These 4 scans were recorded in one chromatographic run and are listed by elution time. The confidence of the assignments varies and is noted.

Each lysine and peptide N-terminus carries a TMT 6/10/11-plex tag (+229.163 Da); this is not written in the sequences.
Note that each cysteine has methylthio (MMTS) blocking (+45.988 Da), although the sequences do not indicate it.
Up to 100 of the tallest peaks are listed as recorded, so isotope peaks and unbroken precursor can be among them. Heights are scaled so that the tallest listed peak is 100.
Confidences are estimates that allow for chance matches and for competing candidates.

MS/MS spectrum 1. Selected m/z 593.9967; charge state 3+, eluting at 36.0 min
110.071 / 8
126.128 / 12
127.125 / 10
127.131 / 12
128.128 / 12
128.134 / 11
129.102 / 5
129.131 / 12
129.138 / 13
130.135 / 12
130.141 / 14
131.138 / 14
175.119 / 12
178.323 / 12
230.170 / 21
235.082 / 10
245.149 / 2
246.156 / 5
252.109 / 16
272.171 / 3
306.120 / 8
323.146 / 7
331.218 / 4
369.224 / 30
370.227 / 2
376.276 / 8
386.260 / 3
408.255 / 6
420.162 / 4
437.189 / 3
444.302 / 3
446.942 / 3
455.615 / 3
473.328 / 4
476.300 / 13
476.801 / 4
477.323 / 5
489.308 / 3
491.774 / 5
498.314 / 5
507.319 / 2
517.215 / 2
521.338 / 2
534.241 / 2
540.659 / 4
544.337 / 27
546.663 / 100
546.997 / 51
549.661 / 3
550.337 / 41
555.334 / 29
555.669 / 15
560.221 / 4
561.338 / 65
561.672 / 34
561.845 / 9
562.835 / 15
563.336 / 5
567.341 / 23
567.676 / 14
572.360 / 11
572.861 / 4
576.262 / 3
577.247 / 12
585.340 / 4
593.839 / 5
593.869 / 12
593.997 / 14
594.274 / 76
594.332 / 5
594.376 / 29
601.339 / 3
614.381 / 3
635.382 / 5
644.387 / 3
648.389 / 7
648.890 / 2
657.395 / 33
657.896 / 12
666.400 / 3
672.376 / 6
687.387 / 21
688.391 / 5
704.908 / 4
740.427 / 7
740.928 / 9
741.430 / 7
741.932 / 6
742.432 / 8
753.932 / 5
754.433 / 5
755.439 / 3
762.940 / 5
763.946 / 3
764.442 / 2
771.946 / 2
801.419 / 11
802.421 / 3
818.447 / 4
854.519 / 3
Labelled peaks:
  175.119 y(1) +R
  272.171 y(2) +P
  369.224 y(3) +P
  331.218 b(1) +T
  444.302 b(2) +L
  572.360 b(4) +AG
  687.387 b(5) +D
  498.314 y(7)-H3PO4²⁺
  657.395 b(9)-H3PO4²⁺
  561.338 precursor-H3PO4³⁺
  593.997 precursor³⁺
  230.170 whole tag
  126.128 reporter
  127.125 reporter
  127.131 reporter
  128.128 reporter
  128.134 reporter
  129.131 reporter
  129.138 reporter
  130.135 reporter
  130.141 reporter
  131.138 reporter
  370.227 y(3) 13C
  561.672 precursor-H3PO4³⁺ 13C
  594.332 precursor³⁺ 13C
  657.896 b(9)-H3PO4²⁺ 13C
  688.391 b(5) 13C
Suggested sequence: TLAGDVKTS[+79.9663]PPR, probability 0.90; TLAGDVKT[+79.9663]SPPR, probability 0.05
Same sequence; the site is what is uncertain.
Elemental formula: C69[13C]8H133N18[15N]2O25P | Protein: AKT-interacting protein (Aktip, Q64362)

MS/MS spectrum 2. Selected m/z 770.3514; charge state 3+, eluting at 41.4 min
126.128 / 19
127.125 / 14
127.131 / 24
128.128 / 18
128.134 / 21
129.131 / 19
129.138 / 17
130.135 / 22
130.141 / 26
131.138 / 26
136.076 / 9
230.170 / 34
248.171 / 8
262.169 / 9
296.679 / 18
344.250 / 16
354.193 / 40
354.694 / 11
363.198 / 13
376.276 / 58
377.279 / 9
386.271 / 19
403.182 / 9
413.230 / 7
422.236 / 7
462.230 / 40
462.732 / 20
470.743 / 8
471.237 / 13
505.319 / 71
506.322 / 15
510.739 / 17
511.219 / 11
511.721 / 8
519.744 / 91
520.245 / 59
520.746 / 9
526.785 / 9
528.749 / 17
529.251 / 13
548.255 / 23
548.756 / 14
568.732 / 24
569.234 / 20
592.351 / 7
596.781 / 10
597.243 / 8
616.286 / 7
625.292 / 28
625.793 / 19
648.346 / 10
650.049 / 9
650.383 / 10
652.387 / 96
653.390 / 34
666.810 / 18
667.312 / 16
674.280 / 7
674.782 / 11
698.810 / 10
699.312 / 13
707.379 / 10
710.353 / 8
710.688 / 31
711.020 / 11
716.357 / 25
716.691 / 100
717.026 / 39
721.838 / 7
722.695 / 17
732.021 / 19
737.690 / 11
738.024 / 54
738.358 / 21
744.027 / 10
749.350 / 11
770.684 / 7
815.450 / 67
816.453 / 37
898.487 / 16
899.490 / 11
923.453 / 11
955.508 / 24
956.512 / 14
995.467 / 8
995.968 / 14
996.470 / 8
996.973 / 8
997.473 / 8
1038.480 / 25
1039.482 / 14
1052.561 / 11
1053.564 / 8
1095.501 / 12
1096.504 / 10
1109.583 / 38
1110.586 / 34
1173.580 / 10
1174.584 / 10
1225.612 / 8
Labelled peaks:
  376.276 y(1) +K
  505.319 y(2) +E
  652.387 y(3) +F
  815.450 y(4) +Y
  1173.580 y(8)
  386.271 b(1) +R
  262.169 b(2)²⁺ +H
  403.182 b(4)²⁺ +S[+79.9663]D
  511.219 b(6)²⁺ +TD
  568.732 b(7)²⁺ +D
  597.243 b(8)²⁺ +G
  674.280 b(10)²⁺ +PG
  898.487 y(5)-CH4SO
  955.508 y(6)-CH4SO
  1052.561 y(7)-CH4SO
  1109.583 y(8)-CH4SO
  592.351 b(3)-H3PO4
  296.679 b(3)-H3PO4²⁺
  707.379 b(4)-H3PO4
  354.193 b(4)-H3PO4²⁺
  923.453 b(6)-H3PO4
  462.230 b(6)-H3PO4²⁺
  1038.480 b(7)-H3PO4
  519.744 b(7)-H3PO4²⁺
  1095.501 b(8)-H3PO4
  548.255 b(8)-H3PO4²⁺
  596.781 b(9)-H3PO4²⁺
  625.292 b(10)-H3PO4²⁺
  698.810 b(11)-H3PO4²⁺
  737.690 precursor-H3PO4³⁺
  136.076 Y immonium
  230.170 whole tag
  126.128 reporter
  127.125 reporter
  127.131 reporter
  128.128 reporter
  128.134 reporter
  129.131 reporter
  129.138 reporter
  130.135 reporter
  130.141 reporter
  131.138 reporter
  354.694 b(4)-H3PO4²⁺ 13C
  377.279 y(1) 13C
  462.732 b(6)-H3PO4²⁺ 13C
  506.322 y(2) 13C
  511.721 b(6)²⁺ 13C
  520.245 b(7)-H3PO4²⁺ 13C
  520.746 b(7)-H3PO4²⁺ 13C2
  548.756 b(8)-H3PO4²⁺ 13C
  569.234 b(7)²⁺ 13C
  625.793 b(10)-H3PO4²⁺ 13C
  653.390 y(3) 13C
  674.782 b(10)²⁺ 13C
  699.312 b(11)-H3PO4²⁺ 13C
  816.453 y(4) 13C
  899.490 y(5)-CH4SO 13C
  956.512 y(6)-CH4SO 13C
  1039.482 b(7)-H3PO4 13C
  1053.564 y(7)-CH4SO 13C
  1096.504 b(8)-H3PO4 13C
  1110.586 y(8)-CH4SO 13C
  1174.584 y(8) 13C
Suggested sequence: RHS[+79.9663]DTDDGPGM[+15.9949]YFEK, probability 0.99
Elemental formula: C90[13C]8H148N23[15N]2O35PS | Protein: Cardiomyopathy-associated protein 5 (Cmya5, Q70KF4)

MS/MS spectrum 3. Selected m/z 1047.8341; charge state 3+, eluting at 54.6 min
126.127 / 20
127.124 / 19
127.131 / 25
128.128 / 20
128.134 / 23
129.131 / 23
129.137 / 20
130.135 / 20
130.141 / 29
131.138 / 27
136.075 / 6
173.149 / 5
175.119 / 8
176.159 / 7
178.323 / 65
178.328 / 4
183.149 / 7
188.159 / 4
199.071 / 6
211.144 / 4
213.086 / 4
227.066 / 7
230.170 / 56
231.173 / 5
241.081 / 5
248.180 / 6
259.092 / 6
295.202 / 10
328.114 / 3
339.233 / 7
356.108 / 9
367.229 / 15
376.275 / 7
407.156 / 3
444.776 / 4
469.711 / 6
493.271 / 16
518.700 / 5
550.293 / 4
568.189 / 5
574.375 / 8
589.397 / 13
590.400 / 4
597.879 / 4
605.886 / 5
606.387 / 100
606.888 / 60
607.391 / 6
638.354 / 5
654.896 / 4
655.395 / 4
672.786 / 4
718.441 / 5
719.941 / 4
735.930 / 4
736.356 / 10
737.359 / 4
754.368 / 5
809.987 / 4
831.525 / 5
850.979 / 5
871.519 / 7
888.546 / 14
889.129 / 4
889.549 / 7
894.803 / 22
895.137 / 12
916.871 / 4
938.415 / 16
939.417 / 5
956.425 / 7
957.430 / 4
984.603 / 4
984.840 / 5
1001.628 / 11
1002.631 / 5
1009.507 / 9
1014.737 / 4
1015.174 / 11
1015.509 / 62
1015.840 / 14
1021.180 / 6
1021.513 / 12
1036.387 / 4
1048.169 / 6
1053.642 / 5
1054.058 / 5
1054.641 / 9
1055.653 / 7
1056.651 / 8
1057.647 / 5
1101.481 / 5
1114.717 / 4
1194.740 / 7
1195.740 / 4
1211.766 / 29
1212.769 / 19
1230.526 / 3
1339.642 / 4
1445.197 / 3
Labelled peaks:
  175.119 y(1) +R
  589.397 y(3) +GK
  295.202 y(3)²⁺
  718.441 y(4) +E
  831.525 y(5) +L
  888.546 y(6) +G
  444.776 y(6)²⁺
  1001.628 y(7) +L
  1114.717 y(8) +L
  1211.766 y(9) +P
  606.387 y(9)²⁺
  735.930 y(12)²⁺ +SGD
  367.229 b(1) +H
  754.368 b(6)
  1036.387 b(8) +S[+79.9663]D
  518.700 b(8)²⁺
  871.519 y(6)-NH3
  984.603 y(7)-NH3
  1194.740 y(9)-NH3
  597.879 y(9)-NH3²⁺
  654.896 y(10)-H2O²⁺
  493.271 b(3)-H2O
  550.293 b(4)-H2O
  736.356 b(6)-H2O
  938.415 b(8)-H3PO4
  469.711 b(8)-H3PO4²⁺
  1101.481 b(9)-H3PO4
  1230.526 b(10)-H3PO4
  672.786 b(11)-H3PO4²⁺
  916.871 b(16)-H3PO4²⁺
  339.233 a(1)
  1015.174 precursor-H3PO4³⁺
  183.149 internal PL-CO
  211.144 internal PL
  213.086 internal DP
  407.156 internal YEN
  136.075 Y immonium
  230.170 whole tag
  126.127 reporter
  127.124 reporter
  127.131 reporter
  128.128 reporter
  128.134 reporter
  129.131 reporter
  129.137 reporter
  130.135 reporter
  130.141 reporter
  131.138 reporter
  231.173 whole tag 13C
  590.400 y(3) 13C
  606.888 y(9)²⁺ 13C
  607.391 y(9)²⁺ 13C2
  655.395 y(10)-H2O²⁺ 13C
  737.359 b(6)-H2O 13C
  889.549 y(6) 13C
  939.417 b(8)-H3PO4 13C
  1002.631 y(7) 13C
  1195.740 y(9)-NH3 13C
  1212.769 y(9) 13C
Suggested sequence: HGSGADS[+79.9663]DYENTQSGDPLLGLEGKR, probability 0.80; HGS[+79.9663]GADSDYENTQSGDPLLGLEGKR, probability 0.15
Same sequence; the site is what is uncertain.
Protein: ARF GTPase-activating protein GIT1 (Git1, Q68FF6)

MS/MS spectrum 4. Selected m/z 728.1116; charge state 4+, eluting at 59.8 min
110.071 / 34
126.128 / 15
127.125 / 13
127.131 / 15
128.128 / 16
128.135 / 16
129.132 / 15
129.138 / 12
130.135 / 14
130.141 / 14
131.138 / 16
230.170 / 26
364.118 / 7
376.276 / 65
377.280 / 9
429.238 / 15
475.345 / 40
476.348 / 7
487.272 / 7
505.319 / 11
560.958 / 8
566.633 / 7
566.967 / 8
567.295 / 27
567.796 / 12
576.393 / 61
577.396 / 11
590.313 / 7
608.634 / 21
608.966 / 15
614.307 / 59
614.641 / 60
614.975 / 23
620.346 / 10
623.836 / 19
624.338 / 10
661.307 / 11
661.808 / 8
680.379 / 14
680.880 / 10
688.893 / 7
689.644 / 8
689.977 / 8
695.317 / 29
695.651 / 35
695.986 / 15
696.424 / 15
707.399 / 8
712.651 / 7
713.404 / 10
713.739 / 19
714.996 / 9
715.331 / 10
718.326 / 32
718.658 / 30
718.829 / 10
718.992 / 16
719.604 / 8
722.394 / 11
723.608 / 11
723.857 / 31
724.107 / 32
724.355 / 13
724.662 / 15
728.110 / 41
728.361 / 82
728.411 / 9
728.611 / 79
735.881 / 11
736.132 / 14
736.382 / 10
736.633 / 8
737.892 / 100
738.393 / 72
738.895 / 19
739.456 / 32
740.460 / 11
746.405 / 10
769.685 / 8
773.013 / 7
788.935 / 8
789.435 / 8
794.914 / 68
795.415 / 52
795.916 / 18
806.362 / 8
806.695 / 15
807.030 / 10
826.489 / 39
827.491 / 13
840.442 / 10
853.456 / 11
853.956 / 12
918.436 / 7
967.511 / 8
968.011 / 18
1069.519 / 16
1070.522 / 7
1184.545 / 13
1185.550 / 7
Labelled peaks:
  376.276 y(1) +K
  475.345 y(2) +V
  576.393 y(3) +T
  739.456 y(4) +Y
  826.489 y(5) +S
  1069.519 y(6) +Y[+79.9663]
  1184.545 y(7) +D
  661.307 y(8)²⁺ +H
  718.326 y(9)²⁺ +N
  487.272 b(3) +GEA
  429.238 b(6)²⁺ +VRD
  567.295 b(8)²⁺ +FE
  623.836 b(9)²⁺ +I
  680.379 b(10)²⁺ +I
  737.892 b(11)²⁺ +D
  794.914 b(12)²⁺ +N
  614.307 b(14)³⁺ +HD
  695.317 b(15)³⁺ +Y[+79.9663]
  840.442 b(6)-NH3
  723.608 precursor-H2O⁴⁺
  723.857 precursor-NH3⁴⁺
  728.110 precursor⁴⁺
  110.071 H immonium
  230.170 whole tag
  126.128 reporter
  127.125 reporter
  127.131 reporter
  128.128 reporter
  128.135 reporter
  129.132 reporter
  129.138 reporter
  130.135 reporter
  130.141 reporter
  131.138 reporter
  377.280 y(1) 13C
  476.348 y(2) 13C
  567.796 b(8)²⁺ 13C
  577.396 y(3) 13C
  614.641 b(14)³⁺ 13C
  614.975 b(14)³⁺ 13C2
  624.338 b(9)²⁺ 13C
  661.808 y(8)²⁺ 13C
  680.880 b(10)²⁺ 13C
  695.651 b(15)³⁺ 13C
  695.986 b(15)³⁺ 13C2
  718.829 y(9)²⁺ 13C
  724.107 precursor-NH3⁴⁺ 13C
  724.355 precursor-NH3⁴⁺ 13C2
  728.361 precursor⁴⁺ 13C
  728.611 precursor⁴⁺ 13C2
  738.393 b(11)²⁺ 13C
  738.895 b(11)²⁺ 13C2
  740.460 y(4) 13C
  795.415 b(12)²⁺ 13C
  795.916 b(12)²⁺ 13C2
  827.491 y(5) 13C
  1070.522 y(6) 13C
  1185.550 y(7) 13C
Suggested sequence: GEAVRDFEIIDNHDY[+79.9663]SYTVK, probability 0.98
Elemental formula: C121[13C]8H196N29[15N]2O43P | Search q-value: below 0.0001 | Protein: Filamin-C (Flnc, Q8VHX6)

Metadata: Sample from Mus musculus. Sample conditions: strain: C57BL/6J; material: quadriceps muscle; extract: TiO2 phosphopeptide enrichment (acetyl-lysine flow-through); sex: male; mixed groups: young, aged, aged + Corylin, pooled reference. Protein digestion was performed with trypsin. These spectra were measured on Orbitrap Fusion Lumos.